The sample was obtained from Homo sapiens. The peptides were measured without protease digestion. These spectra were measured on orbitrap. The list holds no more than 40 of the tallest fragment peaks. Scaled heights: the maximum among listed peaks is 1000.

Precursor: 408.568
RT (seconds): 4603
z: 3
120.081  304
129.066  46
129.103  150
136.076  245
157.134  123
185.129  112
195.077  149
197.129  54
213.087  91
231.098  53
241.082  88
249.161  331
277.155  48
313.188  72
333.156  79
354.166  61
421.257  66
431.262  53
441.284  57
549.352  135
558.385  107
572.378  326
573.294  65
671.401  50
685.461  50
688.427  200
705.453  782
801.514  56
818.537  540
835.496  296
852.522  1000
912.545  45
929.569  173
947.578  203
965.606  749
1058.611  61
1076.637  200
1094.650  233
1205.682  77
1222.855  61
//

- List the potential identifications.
  EEIFRKVRF
Certainty: near certain, 99%

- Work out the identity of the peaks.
  - 120.081: F immonium
- 231.098: a2
- 241.082: b2-H2O
- 354.166: b3-H2O
- 421.257: y3
- 549.352: y4
- 688.427: y5-NH3
- 705.453: y5
- 835.496: y6-NH3
- 852.522: y6
- 965.606: y7
- 1058.611: b8
- 1076.637: y8-H2O
- 1094.650: y8

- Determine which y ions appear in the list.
  y3, y4, y5, y6, y7 and y8.

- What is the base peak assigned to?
  m/z 852.522 is due to y6, that is, the last 6 residues (FRKVRF), charge 1+.

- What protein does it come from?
  Caspase-1 (CASP1, P29466), residues 367 to 375.

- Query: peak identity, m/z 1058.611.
  That peak, m/z 1058.611, is b8: the first 8 residues (EEIFRKVR), charge 1+.